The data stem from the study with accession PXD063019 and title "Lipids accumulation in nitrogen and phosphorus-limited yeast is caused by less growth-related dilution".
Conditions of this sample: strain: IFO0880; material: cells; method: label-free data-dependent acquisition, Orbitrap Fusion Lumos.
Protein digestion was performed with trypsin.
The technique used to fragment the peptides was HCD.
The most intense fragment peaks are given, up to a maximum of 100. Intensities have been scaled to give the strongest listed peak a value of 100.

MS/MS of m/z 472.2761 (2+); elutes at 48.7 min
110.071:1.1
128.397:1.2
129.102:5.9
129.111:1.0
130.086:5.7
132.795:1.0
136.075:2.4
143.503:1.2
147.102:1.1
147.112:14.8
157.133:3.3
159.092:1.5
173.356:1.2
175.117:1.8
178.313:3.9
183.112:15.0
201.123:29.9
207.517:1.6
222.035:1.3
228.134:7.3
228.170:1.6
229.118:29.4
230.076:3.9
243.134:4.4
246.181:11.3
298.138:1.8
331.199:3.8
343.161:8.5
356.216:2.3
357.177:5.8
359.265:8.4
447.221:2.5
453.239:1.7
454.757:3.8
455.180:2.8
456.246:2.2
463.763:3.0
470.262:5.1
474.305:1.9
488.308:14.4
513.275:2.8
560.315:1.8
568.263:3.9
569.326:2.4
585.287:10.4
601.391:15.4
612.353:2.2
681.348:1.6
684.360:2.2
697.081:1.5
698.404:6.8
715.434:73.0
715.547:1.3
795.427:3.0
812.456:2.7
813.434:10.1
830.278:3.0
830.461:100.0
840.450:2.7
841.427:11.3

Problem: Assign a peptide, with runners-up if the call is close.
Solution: LDNLEIVK
Confidence: confident

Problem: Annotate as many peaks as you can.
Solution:
- 129.102: y_1-H2O
- 130.086: y_1-NH3
- 147.112: y_1
- 201.123: a_2
- 228.134: int(NL)
- 228.170: y_2-H2O
- 229.118: b_2
- 230.076: int(DN)
- 243.134: int(LE)
- 246.181: y_2
- 343.161: b_3
- 356.216: int(LEI)
- 357.177: int(NLE)
- 359.265: y_3
- 456.246: b_4
- 463.763: precursor-NH3++
- 470.262: int(NLEI)
- 488.308: y_4
- 568.263: b_5-NH3
- 585.287: b_5
- 601.391: y_5
- 681.348: b_6-NH3
- 698.404: y_6-NH3
- 715.434: y_6
- 812.456: y_7-H2O
- 813.434: y_7-NH3
- 830.461: y_7

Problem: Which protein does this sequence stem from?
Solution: S-methyl-5'-thioadenosine phosphorylase (Rt10032_c26g6787, A0A511KQW9, Rhodotorula toruloides), residues 44 to 51 (not unique: other genes encoding it, 3).

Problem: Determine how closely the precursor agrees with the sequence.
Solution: The error is -1.0 ppm relative to the theoretical m/z of 472.2766.

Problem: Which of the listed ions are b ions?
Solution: b2, b3, b4 and b5.

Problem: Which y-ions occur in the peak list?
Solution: y1, y2, y3, y4, y5, y6 and y7.